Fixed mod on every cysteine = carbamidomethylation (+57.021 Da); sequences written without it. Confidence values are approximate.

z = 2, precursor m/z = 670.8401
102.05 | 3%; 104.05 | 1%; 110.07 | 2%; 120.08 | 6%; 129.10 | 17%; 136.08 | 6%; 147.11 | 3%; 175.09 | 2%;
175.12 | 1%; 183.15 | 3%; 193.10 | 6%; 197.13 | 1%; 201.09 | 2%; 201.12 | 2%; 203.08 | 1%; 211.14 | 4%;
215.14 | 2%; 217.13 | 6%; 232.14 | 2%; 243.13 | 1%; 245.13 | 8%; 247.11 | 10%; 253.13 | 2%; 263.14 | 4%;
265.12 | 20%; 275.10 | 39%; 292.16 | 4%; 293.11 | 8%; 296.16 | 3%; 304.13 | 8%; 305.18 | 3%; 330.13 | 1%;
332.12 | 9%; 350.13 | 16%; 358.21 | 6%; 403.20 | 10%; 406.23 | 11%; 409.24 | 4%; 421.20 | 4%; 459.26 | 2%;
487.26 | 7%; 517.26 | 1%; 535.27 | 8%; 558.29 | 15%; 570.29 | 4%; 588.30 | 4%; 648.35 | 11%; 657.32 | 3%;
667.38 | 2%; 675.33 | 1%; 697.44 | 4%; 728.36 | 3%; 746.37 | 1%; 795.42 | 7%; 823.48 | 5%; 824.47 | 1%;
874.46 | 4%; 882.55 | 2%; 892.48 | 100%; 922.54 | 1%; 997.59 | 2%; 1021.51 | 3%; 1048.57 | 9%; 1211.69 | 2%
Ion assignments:
147.11	y1
305.18	y3
406.23	y4
535.27	y5
648.35	y6
795.42	y7
892.48	y8
1048.57	y10
293.11	b2
350.13	b3
129.10	y1-H2O
201.12	y2-NH3
517.26	y5-H2O
874.46	y8-H2O
275.10	b2-H2O
332.12	b3-H2O
102.05	a1
265.12	a2
197.13	internal-VP
215.14	internal-LE-CO
217.13	internal-PF-CO
243.13	internal-LE
245.13	internal-PF
358.21	internal-PFL
487.26	internal-PFLE
588.30	internal-PFLET
120.08	imm. F
136.08	imm. Y
Match: EYGVPFLETSAK [confident]
Mods: none
Calculated mass: 1339.6660 Da
Intensity explained: 71%
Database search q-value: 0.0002
Neutral mass: 1339.666 Da
Order not shown by the fragments: E1-Y2, S10-A11

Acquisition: Protease: trypsin. Instrument | Orbitrap Fusion Lumos.